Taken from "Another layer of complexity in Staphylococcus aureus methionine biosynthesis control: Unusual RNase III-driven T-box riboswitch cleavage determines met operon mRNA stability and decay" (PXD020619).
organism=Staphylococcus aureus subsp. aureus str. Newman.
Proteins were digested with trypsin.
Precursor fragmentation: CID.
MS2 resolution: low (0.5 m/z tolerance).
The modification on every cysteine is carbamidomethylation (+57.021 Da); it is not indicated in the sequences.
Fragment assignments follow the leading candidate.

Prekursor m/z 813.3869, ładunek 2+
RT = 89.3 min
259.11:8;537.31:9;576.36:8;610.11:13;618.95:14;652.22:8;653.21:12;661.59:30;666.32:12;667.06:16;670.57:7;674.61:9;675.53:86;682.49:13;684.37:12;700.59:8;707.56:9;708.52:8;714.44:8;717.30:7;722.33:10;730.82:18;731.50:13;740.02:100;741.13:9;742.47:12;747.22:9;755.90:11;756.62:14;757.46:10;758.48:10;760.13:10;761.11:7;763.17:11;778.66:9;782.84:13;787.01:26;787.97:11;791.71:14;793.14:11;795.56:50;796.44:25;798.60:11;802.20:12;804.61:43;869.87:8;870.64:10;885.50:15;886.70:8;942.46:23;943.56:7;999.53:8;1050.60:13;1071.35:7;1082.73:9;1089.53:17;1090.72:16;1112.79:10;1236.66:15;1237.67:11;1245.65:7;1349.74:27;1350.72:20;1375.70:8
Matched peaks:
- 576.36: y4
- 942.46: y7
- 1089.53: y8
- 1245.65: y10
- 755.90: y12²⁺
- 537.31: b5
- 684.37: b6
- 1050.60: b9
- 1236.66: b10
- 618.95: b10²⁺
- 1349.74: b11
- 675.53: b11²⁺
- 740.02: b12²⁺
- 259.11: y2-H2O
- 804.61: precursor-H2O²⁺
- 943.56: y7 M+1
- 1237.67: b10 M+1
- 1350.72: b11 M+1
Best candidate: DK(+8)EGVFHTQWIEE
Probability correct: 0.99
Mods: a heavy SILAC label on K2; Precursor mass error: -1.3 ppm; Cleavages seen: 8 of 12; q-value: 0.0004; Protein's organism: Staphylococcus aureus; Measured neutral mass: 1624.759 Da; Order not shown by the fragments: K2-E3, G4-V5, H7-Q9